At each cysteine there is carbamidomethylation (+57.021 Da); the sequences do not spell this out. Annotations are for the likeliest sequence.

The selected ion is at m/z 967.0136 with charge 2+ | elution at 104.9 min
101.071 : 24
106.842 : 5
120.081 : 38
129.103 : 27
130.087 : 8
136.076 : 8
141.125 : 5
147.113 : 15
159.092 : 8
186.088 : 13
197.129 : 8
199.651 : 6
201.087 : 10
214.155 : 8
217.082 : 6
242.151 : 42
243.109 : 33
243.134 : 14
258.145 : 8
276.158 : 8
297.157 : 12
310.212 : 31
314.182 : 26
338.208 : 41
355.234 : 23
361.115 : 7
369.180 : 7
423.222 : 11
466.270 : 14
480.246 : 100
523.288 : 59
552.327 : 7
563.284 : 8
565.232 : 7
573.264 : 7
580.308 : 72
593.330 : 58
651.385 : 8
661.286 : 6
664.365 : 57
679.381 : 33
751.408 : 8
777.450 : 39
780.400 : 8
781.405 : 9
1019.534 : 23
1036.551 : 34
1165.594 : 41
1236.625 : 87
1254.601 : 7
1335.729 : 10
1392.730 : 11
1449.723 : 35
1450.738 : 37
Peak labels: y4 at 480.246; y11 at 1236.625; b6-NH3 at 580.308; b5-NH3 at 523.288; y5 at 593.330; y6 at 664.365; b2 at 242.151; b3-NH3 at 338.208; y10 at 1165.594; y7 at 777.450; F immonium at 120.081; y14 M+1 at 1450.738; y14 at 1449.723; y9 at 1036.551; b7-NH3 at 679.381; internal QGG at 243.109; y1-H2O at 129.103; a1 at 101.071; y9-NH3 at 1019.534; b3 at 355.234; y1 at 147.113; b4-NH3 at 466.270; internal QG at 186.088; y13 at 1392.730; y3 at 423.222; internal AE at 201.087; y2-H2O at 258.145; y1-NH3 at 130.087; a2 at 214.155; y15-H2O++ at 780.400; y2 at 276.158; internal AEC at 361.115
Proposed peptide: QLIQGGVAECVLALGFEK with an M+1 precursor
P(correct): 80%
Next best: QLIQ(deam)GGVAECVLALGFEK (5%)
Protein match: Sterol carrier protein 2 (SCP2, P22307)
Precursor neutral mass: 1932.013 Da (M+1 peak)

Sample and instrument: Sample origin: Homo sapiens. Conditions of this sample: material: kidney tissue; method: LC-MS/MS, Q Exactive HF. For digestion, trypsin was used. Ion dissociation was performed by HCD.